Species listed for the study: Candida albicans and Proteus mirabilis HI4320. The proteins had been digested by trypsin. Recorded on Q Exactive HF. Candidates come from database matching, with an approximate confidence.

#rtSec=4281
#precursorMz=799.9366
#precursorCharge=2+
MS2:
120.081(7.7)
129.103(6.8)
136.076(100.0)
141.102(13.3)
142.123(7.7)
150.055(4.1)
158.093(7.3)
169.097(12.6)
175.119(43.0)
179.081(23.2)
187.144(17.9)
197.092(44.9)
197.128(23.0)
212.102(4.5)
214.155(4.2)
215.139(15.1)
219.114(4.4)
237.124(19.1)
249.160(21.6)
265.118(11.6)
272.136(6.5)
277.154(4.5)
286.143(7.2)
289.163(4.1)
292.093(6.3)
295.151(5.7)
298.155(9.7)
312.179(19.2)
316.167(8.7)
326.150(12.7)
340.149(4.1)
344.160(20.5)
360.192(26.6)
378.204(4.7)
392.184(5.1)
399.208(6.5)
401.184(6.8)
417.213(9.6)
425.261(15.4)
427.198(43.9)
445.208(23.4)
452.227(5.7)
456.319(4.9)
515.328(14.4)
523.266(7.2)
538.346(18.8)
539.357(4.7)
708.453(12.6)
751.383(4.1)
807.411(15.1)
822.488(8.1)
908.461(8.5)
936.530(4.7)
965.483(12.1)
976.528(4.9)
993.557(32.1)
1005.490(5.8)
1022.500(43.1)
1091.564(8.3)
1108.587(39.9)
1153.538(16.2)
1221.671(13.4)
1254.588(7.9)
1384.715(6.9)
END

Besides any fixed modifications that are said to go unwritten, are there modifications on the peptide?
Nope.

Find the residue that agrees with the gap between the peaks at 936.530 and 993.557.
Difference 57.027, in line with glycine (G) (residue mass 57.021).

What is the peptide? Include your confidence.
ITYIDGNNGILLHR
Confidence: confident
Next best: n/a

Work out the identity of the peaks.
imm. Y = 136.076, y1-17 = 158.093, y1 = 175.119, a2 = 187.144, b2-18 = 197.128, b2 = 215.139, int. TY-28 = 237.124, int. YI-28 = 249.160, int. TY = 265.118, int. YI = 277.154, y2-17 = 295.151, y2 = 312.179, b3-18 = 360.192, b3 = 378.204, int. YID = 392.184, y3 = 425.261, y4 = 538.346, y6 = 708.453, y7 = 822.488, y8 = 936.530, y9-17 = 976.528, y9 = 993.557, y10-17 = 1091.564, y10 = 1108.587, y11 = 1221.671

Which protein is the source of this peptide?
Citrate synthase (gltA, B4ESQ4, Proteus mirabilis), residues 56 to 69.

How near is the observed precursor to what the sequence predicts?
+0.6 ppm, based on a calculated m/z of 799.9361.